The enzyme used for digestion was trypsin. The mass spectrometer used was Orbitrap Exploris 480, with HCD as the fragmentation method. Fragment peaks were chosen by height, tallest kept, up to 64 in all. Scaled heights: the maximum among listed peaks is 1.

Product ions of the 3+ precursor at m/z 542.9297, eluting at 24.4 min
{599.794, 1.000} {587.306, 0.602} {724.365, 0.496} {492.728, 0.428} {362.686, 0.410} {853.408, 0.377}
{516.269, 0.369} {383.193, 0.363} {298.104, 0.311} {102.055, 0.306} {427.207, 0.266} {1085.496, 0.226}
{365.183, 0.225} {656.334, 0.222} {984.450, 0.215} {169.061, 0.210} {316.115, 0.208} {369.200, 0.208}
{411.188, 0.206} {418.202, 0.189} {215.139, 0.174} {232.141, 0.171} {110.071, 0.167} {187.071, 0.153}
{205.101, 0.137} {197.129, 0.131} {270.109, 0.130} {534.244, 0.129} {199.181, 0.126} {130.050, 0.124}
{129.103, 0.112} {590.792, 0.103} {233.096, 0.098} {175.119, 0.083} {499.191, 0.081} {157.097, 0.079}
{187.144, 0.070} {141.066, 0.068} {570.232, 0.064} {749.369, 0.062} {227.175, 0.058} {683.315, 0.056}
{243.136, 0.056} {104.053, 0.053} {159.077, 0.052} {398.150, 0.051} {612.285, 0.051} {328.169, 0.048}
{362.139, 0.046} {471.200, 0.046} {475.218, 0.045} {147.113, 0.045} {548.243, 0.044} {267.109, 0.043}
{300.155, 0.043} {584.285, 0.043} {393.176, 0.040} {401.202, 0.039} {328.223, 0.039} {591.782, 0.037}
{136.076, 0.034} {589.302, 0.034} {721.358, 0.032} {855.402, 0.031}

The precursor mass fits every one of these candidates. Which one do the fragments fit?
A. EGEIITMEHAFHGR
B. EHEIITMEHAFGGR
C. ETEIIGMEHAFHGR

Answer A: EGEIITMEHAFHGR. Tally of matched b and y ions: 17 for A, 4 for B and 12 for C.

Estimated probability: 99%
Marked peaks:
599.794 → y_10++
587.306 → y_5
724.365 → y_6
492.728 → y_8++
362.686 → y_6++
853.408 → y_7
516.269 → y_4
298.104 → b_3-H2O
102.055 → a_1
427.207 → y_7++
1085.496 → y_9
656.334 → y_11++
984.450 → y_8
169.061 → b_2-H2O
316.115 → b_3
369.200 → y_3
411.188 → b_4-H2O
418.202 → y_7-H2O++
215.139 → internal IT
232.141 → y_2
110.071 → imm(H)
187.071 → b_2
205.101 → internal TM-CO
197.129 → internal IT-H2O
534.244 → y_9-H2O++
199.181 → internal II-CO
590.792 → y_10-H2O++
233.096 → internal TM
175.119 → y_1
187.144 → internal IT-CO
749.369 → y_13++
227.175 → internal II
243.136 → internal EI
104.053 → imm(M)
159.077 → a_2
398.150 → internal MEH
362.139 → internal TME
267.109 → internal EH
300.155 → internal GEI
328.223 → internal IIT